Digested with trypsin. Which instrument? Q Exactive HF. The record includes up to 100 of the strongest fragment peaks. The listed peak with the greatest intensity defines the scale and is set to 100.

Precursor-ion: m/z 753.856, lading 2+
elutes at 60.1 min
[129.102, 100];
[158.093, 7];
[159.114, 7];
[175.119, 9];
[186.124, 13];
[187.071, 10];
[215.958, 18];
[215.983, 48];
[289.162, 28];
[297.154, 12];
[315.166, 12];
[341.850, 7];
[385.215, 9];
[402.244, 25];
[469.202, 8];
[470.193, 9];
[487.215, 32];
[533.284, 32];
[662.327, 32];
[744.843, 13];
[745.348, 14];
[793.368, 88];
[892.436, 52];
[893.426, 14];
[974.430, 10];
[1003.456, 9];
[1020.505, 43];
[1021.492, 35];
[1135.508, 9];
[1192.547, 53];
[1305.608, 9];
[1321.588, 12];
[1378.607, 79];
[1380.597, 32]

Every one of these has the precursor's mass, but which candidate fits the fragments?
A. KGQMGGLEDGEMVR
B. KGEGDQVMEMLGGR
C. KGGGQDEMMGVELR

Candidate B, KGEGDQVMEMLGGR. b and y ions matched: 5 for A, 15 for B and 4 for C.

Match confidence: 0.99
Labelled peaks: 175.119 (y1+ +R), 289.162 (y3+ +GG), 402.244 (y4+ +L), 533.284 (y5+ +M), 662.327 (y6+ +E), 793.368 (y7+ +M), 892.436 (y8+ +V), 1020.505 (y9+ +Q), 1192.547 (y11+ +GD), 1321.588 (y12+ +E), 1378.607 (y13+ +G), 186.124 (b2+ +KG), 315.166 (b3+ +E), 487.215 (b5+ +GD), 974.430 (b9+), 158.093 (y1-NH3+), 385.215 (y4-NH3+), 297.154 (b3-H2O+), 469.202 (b5-H2O+), 470.193 (b5-NH3+), 744.843 (parent-H2O++), 745.348 (parent-NH3++), 187.071 (GE internal)